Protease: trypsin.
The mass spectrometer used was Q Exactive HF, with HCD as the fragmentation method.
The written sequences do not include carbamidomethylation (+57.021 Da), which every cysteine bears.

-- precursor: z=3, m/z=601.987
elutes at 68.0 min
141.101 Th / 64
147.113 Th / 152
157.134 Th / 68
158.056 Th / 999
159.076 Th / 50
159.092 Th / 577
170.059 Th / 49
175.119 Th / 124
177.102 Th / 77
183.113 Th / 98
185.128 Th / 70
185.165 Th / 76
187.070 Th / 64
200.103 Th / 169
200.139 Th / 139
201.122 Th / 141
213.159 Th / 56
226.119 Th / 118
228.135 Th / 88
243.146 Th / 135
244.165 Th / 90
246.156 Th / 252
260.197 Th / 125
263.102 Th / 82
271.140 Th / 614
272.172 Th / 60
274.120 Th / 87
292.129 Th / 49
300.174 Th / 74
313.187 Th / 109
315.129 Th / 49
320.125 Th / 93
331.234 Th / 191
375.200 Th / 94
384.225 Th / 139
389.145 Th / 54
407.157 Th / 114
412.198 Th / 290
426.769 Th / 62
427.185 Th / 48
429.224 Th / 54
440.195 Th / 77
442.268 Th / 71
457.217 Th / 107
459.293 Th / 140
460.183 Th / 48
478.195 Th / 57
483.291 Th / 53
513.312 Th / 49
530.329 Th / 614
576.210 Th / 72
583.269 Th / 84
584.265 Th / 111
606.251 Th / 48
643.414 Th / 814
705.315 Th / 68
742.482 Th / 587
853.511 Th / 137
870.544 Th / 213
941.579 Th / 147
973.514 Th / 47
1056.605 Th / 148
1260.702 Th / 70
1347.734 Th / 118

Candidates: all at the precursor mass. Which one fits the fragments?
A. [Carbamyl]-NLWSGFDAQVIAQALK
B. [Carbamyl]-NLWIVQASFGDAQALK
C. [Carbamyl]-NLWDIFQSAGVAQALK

Answer: A
Matched fragment ions of the b and y series: 15 for A, 9 for B and 9 for C.

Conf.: 0.90
Ions assigned:
147.11: y1
260.20: y2
331.23: y3
459.29: y4
530.33: y5
643.41: y6
742.48: y7
870.54: y8
941.58: y9
1056.61: y10
1260.70: y12
1347.73: y13
158.06: b1
271.14: b2
457.22: b3
442.27: y4-NH3
853.51: y8-NH3
440.20: b3-NH3
243.15: a2
429.22: a3
157.13: internal IA-CO
159.08: internal DA-CO
185.13: internal IA
185.17: internal VI-CO
187.07: internal DA
200.10: internal AQ
200.14: internal QV-CO
213.16: internal VI
228.14: internal QV
263.10: internal FD
274.12: internal WS
292.13: internal SGF
313.19: internal IAQ
315.13: internal DAQ
320.13: internal GFD
384.23: internal IAQA
407.16: internal SGFD
159.09: imm W